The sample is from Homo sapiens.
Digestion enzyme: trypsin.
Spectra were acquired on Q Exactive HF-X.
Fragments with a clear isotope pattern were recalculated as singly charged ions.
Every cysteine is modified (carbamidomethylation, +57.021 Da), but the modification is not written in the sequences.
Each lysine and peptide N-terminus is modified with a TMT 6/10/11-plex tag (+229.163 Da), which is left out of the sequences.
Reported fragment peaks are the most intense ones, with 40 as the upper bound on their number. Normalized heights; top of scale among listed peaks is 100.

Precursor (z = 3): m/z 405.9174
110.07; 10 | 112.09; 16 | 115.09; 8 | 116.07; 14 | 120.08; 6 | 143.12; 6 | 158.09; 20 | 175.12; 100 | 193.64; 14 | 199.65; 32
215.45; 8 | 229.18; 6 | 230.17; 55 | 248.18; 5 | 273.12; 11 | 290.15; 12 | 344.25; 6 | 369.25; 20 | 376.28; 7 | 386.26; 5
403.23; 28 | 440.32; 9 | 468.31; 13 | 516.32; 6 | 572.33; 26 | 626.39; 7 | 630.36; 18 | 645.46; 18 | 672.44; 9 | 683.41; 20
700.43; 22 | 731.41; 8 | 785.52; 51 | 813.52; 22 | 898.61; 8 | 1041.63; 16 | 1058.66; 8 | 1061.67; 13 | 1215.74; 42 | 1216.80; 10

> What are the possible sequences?
RVTGGLLDR (99%)

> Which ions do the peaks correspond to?
175.12 y(1); 290.15 y(2); 403.23 y(3); 516.32 y(4); 630.36 y(6); 731.41 y(7); 193.64 b(1)^2; 700.43 b(5); 813.52 b(6); 1041.63 b(8); 158.09 y(1)-NH3; 273.12 y(2)-NH3; 468.31 b(2)-NH3; 626.39 b(4)-NH3; 683.41 b(5)-NH3; 672.44 a(5); 785.52 a(6); 1215.74 parent; 112.09 imm. R-NH3; 230.17 tag ion

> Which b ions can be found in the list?
b1, b5, b6 and b8.

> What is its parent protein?
Ankyrin-3 (ANK3, Q12955), residues 4217 to 4225.